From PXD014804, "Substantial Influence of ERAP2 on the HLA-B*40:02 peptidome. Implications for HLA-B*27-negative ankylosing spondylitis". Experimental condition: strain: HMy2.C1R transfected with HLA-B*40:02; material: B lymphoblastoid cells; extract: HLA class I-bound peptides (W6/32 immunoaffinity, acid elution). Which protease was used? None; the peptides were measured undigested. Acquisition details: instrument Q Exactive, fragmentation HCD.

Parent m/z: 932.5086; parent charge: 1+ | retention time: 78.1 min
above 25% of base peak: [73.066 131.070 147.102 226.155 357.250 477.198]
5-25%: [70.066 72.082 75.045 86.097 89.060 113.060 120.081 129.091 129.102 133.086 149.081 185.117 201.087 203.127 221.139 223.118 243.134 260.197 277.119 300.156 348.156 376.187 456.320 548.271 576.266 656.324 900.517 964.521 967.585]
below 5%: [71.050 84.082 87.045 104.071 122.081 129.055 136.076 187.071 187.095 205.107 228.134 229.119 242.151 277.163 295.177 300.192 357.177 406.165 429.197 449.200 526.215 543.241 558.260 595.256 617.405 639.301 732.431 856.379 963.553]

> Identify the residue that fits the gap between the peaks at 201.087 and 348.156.
The gap amounts to 147.069; the matching residue is phenylalanine (F) at residue mass 147.068.

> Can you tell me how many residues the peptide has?
It contains 8 residues.

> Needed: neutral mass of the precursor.
931.501 Da. Working: subtract the proton mass 1.00728 from the m/z, then multiply by 1.

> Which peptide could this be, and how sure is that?
1. AEFEVPKL (firm, 99%)

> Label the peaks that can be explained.
70.066 (imm P), 72.082 (imm V), 84.082 (imm K-NH3), 86.097 (imm L/I), 120.081 (imm F), 201.087 (b2+), 260.197 (y2+), 348.156 (b3+), 357.250 (y3+), 376.187 (internal-FEV), 406.165 (internal-EFE), 456.320 (y4+), 477.198 (b4+), 548.271 (a5+), 558.260 (b5-H2O+), 576.266 (b5+), 732.431 (y6+)

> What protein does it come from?
F-box/WD repeat-containing protein 8 (FBXW8, Q8N3Y1), residues 337 to 344.

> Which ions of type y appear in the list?
y2, y3, y4 and y6.

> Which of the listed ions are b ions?
b2, b3, b4 and b5.

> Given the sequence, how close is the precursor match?
The deviation from the calculated m/z of 932.5088 is -0.2 ppm.